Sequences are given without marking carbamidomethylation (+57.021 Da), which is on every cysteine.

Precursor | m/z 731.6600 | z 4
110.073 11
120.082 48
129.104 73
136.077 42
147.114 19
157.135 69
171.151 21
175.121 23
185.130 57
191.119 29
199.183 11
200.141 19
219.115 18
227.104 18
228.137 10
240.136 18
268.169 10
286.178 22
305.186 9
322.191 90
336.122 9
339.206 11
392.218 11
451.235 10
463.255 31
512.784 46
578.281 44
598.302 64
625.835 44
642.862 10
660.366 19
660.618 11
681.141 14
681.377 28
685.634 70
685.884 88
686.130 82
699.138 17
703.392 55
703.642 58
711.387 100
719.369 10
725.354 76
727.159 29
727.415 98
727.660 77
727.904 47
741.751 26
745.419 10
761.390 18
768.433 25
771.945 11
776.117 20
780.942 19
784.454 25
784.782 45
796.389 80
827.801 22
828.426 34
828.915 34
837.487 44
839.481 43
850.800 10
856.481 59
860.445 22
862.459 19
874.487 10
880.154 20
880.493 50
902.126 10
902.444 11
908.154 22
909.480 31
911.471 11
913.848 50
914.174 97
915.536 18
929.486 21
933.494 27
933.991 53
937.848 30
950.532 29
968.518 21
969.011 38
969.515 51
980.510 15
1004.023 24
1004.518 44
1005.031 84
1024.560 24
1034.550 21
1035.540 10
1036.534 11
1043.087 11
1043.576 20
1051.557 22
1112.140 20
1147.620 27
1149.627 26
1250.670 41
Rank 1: LATASEKGTVIRVFSIPEGQKLFEFR (prob. 0.99)
Molecular formula: C134H215N35O38; Precursor mass error: +4.8 ppm; Intensity explained: 52%; Backbone bonds with an ion: 15 of 25; Species: Homo sapiens; Observed mass: 2922.611 Da; Order not shown by the fragments: S5-E6, G8-S15, P17-E18, G19-Q20
Fragment annotation: y1 (175.12); y2 (322.19); y3 (451.24); y4 (598.30); y5 (711.39); y6 (839.48); y8 (1024.56); y8^2+ (512.78); y10 (1250.67); y10^2+ (625.84); y19^2+ (1112.14); y19^3+ (741.75); y20^3+ (784.45); y22^3+ (856.48); y23^3+ (880.15); y23^4+ (660.37); y24^3+ (913.85); y24^4+ (685.63); y25^4+ (703.39); b2 (185.13); b3 (286.18); b15^2+ (780.94); b16^2+ (837.49); b18^2+ (950.53); b20^2+ (1043.09); b22^3+ (776.12); b3-H2O (268.17); b4-H2O (339.21); b15-H2O^2+ (771.95); b20-NH3^2+ (1034.55); a2 (157.14); prec-H2O^4+ (727.16); prec-NH3^4+ (727.42); immonium F (120.08); y23^4+ 13C (660.62); y24^4+ 13C (685.88); y24^4+ 13C2 (686.13); y25^4+ 13C (703.64); prec-NH3^4+ 13C (727.66); y20^3+ 13C (784.78); y23^3+ 13C (880.49)

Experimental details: The sample was prepared from Homo sapiens. Proteolysis: trypsin. Acquired with HCD fragmentation.